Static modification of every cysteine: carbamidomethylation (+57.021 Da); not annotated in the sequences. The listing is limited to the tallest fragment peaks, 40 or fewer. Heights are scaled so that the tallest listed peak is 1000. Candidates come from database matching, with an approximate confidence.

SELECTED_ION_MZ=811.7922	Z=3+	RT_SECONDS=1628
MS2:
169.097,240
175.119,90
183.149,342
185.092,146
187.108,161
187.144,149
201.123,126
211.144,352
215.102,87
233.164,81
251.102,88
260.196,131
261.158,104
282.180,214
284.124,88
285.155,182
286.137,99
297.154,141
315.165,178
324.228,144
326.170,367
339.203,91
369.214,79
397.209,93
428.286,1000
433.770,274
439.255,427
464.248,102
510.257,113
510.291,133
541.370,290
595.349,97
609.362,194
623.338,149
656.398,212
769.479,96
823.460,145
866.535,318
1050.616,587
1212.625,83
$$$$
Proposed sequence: GVQPLLDAVVDYLPSPLDIPAIK
Confidence: very likely, 90%
Also possible: nothing close
Calculated mass: 2432.3567 Da | Share of listed intensity explained: 64% | Cleavages seen: 8 of 22 | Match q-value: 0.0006 | Precursor neutral mass: 2432.355 Da
Peak labels: 260.196 y2, 282.180 internal-IPA, 285.155 b3, 286.137 internal-DAV, 324.228 internal-PLL, 326.170 internal-PLD, 339.203 internal-QPL, 397.209 internal-DIPA, 428.286 y4, 433.770 y8(2+), 439.255 internal-PLLD, 510.257 internal-PSPLD, 510.291 internal-PLLDA, 541.370 y5, 609.362 internal-PLLDAV, 623.338 internal-PSPLDI, 656.398 y6, 769.479 y7, 866.535 y8, 1050.616 y10

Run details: Proteins were digested with trypsin. These are HCD spectra acquired on Q Exactive.